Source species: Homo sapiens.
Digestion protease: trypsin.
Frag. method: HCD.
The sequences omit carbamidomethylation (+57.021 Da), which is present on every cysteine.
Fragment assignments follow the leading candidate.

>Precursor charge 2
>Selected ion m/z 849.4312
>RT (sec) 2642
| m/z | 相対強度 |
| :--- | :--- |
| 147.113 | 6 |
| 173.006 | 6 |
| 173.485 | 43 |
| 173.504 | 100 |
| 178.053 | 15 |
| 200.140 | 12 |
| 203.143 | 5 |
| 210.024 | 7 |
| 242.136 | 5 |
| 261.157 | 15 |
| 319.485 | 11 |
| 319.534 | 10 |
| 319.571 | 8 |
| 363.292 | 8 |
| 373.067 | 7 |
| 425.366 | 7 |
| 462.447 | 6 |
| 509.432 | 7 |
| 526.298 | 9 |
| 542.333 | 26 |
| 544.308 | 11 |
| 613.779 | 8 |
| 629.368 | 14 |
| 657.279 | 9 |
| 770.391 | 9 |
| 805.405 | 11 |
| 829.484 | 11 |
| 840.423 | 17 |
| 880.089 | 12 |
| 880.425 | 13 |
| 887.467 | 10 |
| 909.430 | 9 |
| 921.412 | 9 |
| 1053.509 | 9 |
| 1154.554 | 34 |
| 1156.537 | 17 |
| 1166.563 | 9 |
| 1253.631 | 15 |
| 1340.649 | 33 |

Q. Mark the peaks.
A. [(147.113, "y1"), (261.157, "y2"), (542.333, "y5"), (629.368, "y6"), (1053.509, "y9"), (1154.554, "y10"), (1253.631, "y11"), (1340.649, "y12"), (770.391, "y14^2+"), (544.308, "b6"), (1156.537, "b11"), (526.298, "b6-H2O"), (840.423, "parent-H2O^2+")]

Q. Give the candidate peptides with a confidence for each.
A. GTAKSVTCTYSPALNK
Est. probability: 99%
Other possibilities: none found

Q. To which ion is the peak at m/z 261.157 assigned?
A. Peak m/z 261.157 -> y2: the last 2 residues (NK), charge 1+.

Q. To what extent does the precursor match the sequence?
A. By calculation the m/z is 849.4300, which means an error of +1.4 ppm.